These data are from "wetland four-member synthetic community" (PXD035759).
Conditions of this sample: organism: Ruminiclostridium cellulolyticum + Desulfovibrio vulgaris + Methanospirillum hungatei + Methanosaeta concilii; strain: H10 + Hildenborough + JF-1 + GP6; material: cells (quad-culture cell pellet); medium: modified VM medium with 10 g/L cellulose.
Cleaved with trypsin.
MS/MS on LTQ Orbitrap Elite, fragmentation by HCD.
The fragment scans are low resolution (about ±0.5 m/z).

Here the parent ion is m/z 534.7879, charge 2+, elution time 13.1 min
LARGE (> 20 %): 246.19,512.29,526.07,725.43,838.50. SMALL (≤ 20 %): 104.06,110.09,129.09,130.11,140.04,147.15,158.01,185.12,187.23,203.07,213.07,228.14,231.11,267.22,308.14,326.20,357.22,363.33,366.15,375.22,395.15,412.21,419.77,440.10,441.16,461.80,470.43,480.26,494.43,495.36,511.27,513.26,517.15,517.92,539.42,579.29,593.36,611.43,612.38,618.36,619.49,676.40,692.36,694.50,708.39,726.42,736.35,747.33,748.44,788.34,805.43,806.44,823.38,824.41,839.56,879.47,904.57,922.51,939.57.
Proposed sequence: ETLNVHEVK
Confidence: 99%
Other possibilities: nothing close
Mods: none; Calculated monoisotopic mass: 1067.5611 Da; Precursor error: +0.1 ppm; Protein match: Ribose ABC transporter permease component (Ccel_0821, B8I8G6); Position in protein: 70-78; Protein's organism: Ruminiclostridium cellulolyticum; Observed mass: 1067.561 Da
Annotation: 110.09 (imm H) | 129.09 (y1-H2O) | 147.15 (y1) | 203.07 (a2) | 213.07 (b2-H2O) | 228.14 (y2-H2O) | 231.11 (b2) | 246.19 (y2) | 326.20 (b3-H2O) | 357.22 (y3-H2O) | 375.22 (y3) | 419.77 (y7++) | 470.43 (y8++) | 495.36 (y4-NH3) | 512.29 (y4) | 513.26 (y4 isotope) | 526.07 (precursor-H2O++) | 593.36 (y5-H2O) | 611.43 (y5) | 612.38 (y5 isotope) | 676.40 (b6-H2O) | 694.50 (b6) | 708.39 (y6-NH3) | 725.43 (y6) | 726.42 (y6 isotope) | 805.43 (b7-H2O) | 823.38 (b7) | 824.41 (b7 isotope) | 838.50 (y7) | 839.56 (y7 isotope) | 939.57 (y8)